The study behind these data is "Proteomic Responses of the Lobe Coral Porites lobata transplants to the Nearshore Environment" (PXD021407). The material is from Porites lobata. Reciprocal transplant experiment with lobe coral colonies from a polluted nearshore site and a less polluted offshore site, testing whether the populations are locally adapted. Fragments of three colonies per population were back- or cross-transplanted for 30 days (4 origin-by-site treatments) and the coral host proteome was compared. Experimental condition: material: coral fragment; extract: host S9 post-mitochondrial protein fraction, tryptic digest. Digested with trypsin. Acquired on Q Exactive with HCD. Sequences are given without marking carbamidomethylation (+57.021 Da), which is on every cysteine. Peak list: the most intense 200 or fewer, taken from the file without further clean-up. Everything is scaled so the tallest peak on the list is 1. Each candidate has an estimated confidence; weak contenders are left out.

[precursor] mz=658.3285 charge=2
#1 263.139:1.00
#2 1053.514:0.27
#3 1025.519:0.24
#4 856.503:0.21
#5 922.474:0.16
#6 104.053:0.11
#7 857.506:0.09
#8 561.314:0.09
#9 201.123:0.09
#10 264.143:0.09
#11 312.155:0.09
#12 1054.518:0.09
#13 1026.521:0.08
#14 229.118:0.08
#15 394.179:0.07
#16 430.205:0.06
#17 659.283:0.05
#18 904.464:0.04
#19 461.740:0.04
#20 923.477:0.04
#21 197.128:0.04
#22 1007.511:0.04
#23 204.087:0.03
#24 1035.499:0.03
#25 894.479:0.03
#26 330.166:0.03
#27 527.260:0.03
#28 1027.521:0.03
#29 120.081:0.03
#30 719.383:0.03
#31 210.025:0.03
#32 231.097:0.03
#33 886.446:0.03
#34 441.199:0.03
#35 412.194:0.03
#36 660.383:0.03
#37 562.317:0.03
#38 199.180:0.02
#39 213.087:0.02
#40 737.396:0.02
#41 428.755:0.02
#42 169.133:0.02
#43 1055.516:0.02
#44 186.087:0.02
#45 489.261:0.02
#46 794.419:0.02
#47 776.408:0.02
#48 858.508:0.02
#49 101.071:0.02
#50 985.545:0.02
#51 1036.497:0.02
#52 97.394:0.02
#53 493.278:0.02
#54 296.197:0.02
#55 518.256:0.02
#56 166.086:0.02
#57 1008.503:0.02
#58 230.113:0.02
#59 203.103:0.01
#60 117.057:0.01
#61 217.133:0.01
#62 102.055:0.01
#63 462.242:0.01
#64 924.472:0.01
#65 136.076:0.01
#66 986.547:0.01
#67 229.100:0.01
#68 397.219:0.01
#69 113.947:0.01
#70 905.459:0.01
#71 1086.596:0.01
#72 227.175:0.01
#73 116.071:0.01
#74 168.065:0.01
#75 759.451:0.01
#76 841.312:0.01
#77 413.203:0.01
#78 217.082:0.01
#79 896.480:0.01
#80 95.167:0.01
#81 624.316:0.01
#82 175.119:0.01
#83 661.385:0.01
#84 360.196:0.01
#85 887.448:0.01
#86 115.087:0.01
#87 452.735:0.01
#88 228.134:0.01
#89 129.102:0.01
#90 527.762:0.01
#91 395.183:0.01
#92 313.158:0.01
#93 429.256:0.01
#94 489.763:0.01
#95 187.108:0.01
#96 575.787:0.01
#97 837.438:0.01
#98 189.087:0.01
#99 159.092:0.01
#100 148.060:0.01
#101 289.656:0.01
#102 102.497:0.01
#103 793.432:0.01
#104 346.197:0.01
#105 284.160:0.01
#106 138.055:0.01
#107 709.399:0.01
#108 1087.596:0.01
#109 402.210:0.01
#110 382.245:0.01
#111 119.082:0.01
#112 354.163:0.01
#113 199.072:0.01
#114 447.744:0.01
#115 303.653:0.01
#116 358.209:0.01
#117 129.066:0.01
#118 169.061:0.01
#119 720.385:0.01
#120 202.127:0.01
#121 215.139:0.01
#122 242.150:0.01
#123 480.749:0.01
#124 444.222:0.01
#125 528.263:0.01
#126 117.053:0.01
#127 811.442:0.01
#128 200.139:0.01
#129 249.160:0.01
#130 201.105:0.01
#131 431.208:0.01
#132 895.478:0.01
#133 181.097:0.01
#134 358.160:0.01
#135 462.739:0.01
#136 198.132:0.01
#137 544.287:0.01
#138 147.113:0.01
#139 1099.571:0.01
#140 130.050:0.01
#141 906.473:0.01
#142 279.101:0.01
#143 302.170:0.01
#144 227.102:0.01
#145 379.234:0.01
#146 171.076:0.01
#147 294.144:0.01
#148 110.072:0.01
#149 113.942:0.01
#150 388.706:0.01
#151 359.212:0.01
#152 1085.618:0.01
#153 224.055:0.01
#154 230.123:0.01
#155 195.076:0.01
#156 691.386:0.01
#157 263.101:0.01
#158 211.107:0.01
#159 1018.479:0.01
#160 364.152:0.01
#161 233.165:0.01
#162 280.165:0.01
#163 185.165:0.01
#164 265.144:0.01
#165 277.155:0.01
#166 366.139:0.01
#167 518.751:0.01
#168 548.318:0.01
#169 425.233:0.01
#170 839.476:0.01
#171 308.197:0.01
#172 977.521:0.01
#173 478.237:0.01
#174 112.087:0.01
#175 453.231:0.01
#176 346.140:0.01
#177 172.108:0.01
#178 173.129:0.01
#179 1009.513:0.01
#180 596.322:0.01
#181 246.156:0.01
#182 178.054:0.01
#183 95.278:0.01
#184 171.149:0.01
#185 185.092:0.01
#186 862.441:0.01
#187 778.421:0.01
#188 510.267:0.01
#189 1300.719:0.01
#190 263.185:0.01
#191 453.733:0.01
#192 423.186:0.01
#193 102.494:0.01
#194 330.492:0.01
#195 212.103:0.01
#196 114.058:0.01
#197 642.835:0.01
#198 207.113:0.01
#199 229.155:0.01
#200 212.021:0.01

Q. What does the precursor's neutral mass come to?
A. Result 1314.642 Da; calc: (m/z − 1.00728) × 2.

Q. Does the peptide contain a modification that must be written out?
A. Nope.

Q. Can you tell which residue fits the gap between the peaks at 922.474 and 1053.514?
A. Peak-to-peak difference 131.040; matches methionine (M), residue mass 131.040.

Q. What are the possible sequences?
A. ESGRPPLGQMPF
Certainty: almost certain, 99%

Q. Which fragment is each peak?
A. 101.071 imm Q, 102.055 a1, 104.053 imm M, 112.087 imm R-NH3, 120.081 imm F, 166.086 y1, 186.087 int GQ, 189.087 a2, 199.072 b2-H2O, 201.105 int MP-CO, 217.082 b2, 229.100 int MP, 263.139 y2, 264.143 y2 iso1, 265.144 y2 iso2, 303.653 b6-H2O^2+, 308.197 int PPL, 360.196 b7-H2O^2+, 388.706 b8-H2O^2+, 394.179 y3, 395.183 y3 iso1, 402.210 a4, 412.194 b4-H2O, 430.205 b4, 431.208 b4 iso1, 452.735 b9-H2O^2+, 461.740 b9^2+, 462.242 b9^2+ iso1, 462.739 b9^2+ iso2, 493.278 int PPLGQ, 518.256 b10-H2O^2+, 527.260 b5, 528.263 b5 iso1, 575.787 b11^2+, 624.316 int PPLGQM, 709.399 a7, 719.383 b7-H2O, 720.385 b7-H2O iso1, 737.396 b7, 776.408 b8-H2O, 794.419 b8, 886.446 y8, 887.448 y8 iso1, 894.479 a9, 895.478 a9 iso1, 904.464 b9-H2O, 905.459 b9-H2O iso1, 922.474 b9, 923.477 b9 iso1, 924.472 b9 iso2, 1025.519 y9-NH3, 1026.521 y9-NH3 iso1, 1027.521 y9-NH3 iso2, 1035.499 b10-H2O, 1036.497 b10-H2O iso1, 1053.514 b10, 1054.518 b10 iso1, 1055.516 b10 iso2, 1099.571 y10

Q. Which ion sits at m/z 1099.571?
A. The peak at m/z 1099.571 belongs to y10, i.e. the last 10 residues (GRPPLGQMPF), charge 1+.

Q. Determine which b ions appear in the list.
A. b2, b4, b5, b7, b8, b9, b10 and b11.

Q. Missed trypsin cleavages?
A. Missed cleavages: none.